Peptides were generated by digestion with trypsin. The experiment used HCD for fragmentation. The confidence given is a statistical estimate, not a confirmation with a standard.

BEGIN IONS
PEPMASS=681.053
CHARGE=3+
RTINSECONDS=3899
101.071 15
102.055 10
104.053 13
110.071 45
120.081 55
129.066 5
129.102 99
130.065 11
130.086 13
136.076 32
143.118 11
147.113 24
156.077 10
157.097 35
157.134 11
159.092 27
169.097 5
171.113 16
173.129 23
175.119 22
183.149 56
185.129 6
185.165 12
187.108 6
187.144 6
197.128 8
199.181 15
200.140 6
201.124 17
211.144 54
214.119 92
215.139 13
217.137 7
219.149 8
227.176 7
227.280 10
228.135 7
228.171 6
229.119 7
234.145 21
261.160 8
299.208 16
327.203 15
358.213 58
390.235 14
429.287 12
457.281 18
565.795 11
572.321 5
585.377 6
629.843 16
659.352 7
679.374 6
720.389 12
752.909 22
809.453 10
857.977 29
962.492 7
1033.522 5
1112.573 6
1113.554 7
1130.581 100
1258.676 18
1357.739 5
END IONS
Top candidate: [Carbamyl]-LGLPLFVKPANQGSSVGVSK 90%
Calculated monoisotopic mass: 2040.1368 Da
Intensity explained: 72%
Backbone bonds with an ion: 14 of 19
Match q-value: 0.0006
Fragment ions:
101.071 Q immonium
120.081 F immonium
129.102 a1
130.086 y1-NH3
143.118 internal GL-CO
147.113 y1
157.097 b1
169.097 internal PA
171.113 internal GL
183.149 internal LP-CO
187.108 y4-NH3(2+)
211.144 internal LP
214.119 b2
228.171 internal VK
234.145 y2
261.160 internal LF
299.208 a3
327.203 b3
358.213 internal PLF
390.235 y4
457.281 internal PLFV
565.795 y12(2+)
572.321 y17(3+)
585.377 internal PLFVK
629.843 y13(2+)
679.374 y14(2+)
720.389 y8
752.909 y15(2+)
809.453 y16(2+)
857.977 y17(2+)
962.492 y10
1033.522 y11
1112.573 y12-H2O
1113.554 y12-NH3
1130.581 y12
1258.676 y13
1357.739 y14